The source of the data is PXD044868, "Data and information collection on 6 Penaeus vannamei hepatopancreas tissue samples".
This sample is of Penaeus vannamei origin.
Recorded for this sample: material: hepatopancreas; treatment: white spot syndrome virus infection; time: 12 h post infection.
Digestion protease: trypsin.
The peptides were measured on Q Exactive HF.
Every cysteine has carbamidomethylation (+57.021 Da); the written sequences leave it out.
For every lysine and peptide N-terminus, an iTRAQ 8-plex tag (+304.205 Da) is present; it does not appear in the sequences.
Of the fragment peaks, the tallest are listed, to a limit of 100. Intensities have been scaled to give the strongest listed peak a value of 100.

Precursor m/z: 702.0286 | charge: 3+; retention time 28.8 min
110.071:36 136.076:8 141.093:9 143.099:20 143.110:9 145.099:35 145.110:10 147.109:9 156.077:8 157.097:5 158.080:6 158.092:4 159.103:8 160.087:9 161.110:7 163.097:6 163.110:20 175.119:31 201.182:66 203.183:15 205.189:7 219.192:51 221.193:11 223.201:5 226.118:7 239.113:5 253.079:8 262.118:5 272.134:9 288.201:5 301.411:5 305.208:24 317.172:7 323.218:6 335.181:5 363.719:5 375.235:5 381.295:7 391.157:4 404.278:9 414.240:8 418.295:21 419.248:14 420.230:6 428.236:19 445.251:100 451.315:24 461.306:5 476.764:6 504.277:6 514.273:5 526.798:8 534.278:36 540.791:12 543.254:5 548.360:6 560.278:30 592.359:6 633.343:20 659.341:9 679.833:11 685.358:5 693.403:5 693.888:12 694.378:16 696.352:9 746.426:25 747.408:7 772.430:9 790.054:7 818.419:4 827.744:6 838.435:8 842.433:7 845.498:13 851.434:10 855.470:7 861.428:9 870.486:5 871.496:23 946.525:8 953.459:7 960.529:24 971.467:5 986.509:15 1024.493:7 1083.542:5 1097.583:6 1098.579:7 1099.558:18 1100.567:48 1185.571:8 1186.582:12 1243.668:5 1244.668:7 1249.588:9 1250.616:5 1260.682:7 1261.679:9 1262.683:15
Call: RHQEPQYDIEEISR (confidence 0.99)
Modified residues: only the fixed ones
Elemental formula: C83[13C]7H142N27[15N]O30
Share of listed intensity explained: 16%
Backbone bonds with an ion: 10 of 13
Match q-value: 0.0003
Stretches of unproven order: H2-Q3, I9-E10, I12-S13
Peak labels: 175.12: y1, 375.24: y3, 504.28: y4, 861.43: y7, 1024.49: y8, 1249.59: y10, 461.31: b1, 363.72: b3^2, 855.47: b4, 428.24: b4^2, 476.76: b5^2, 540.79: b6^2, 1243.67: b7, 679.83: b8^2, 158.09: y1-NH3, 838.44: b4-NH3, 696.35: prec-NH3^3, 110.07: immonium H, 136.08: immonium Y, 1244.67: b7+i